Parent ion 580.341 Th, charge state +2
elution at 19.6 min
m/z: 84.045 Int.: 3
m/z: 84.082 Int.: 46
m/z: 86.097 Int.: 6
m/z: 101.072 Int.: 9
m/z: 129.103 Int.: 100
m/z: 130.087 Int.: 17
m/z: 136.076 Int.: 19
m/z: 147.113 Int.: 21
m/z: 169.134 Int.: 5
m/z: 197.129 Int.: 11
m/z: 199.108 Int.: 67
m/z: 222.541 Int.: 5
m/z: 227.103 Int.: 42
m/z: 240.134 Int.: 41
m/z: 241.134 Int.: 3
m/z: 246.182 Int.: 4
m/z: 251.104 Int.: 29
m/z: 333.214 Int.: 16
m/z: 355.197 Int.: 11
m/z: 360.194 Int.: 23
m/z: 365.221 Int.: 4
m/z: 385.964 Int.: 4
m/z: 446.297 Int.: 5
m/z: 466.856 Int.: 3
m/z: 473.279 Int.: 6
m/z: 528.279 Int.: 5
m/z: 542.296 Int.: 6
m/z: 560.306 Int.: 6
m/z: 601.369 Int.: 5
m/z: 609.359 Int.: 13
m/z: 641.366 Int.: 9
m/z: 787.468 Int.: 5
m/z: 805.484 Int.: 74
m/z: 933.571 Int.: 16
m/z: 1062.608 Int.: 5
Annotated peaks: 147.113 (y1), 246.182 (y2), 333.214 (y3), 446.297 (y4), 609.359 (y5), 805.484 (y7), 933.571 (y8), 1062.608 (y9), 227.103 (b2), 355.197 (b3), 129.103 (y1-H2O), 130.087 (y1-NH3), 787.468 (y7-H2O), 199.108 (a2), 169.134 (int(PV-CO)), 197.129 (int(PV)), 360.194 (int(PVY)), 473.279 (int(PVYL)), 560.306 (int(PVYLS)), 84.045 (imm(E-H2O)), 84.082 (imm(K-NH3)), 86.097 (imm(L/I)), 136.076 (imm(Y))
Candidate: PEKPVYLSVK [secure, 99%]
PTMs: none
Backbone bonds with an ion: 8 of 9
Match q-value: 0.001
Order not shown by the fragments: P4-V5

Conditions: The digesting enzyme was trypsin. Fragment ions were generated by HCD.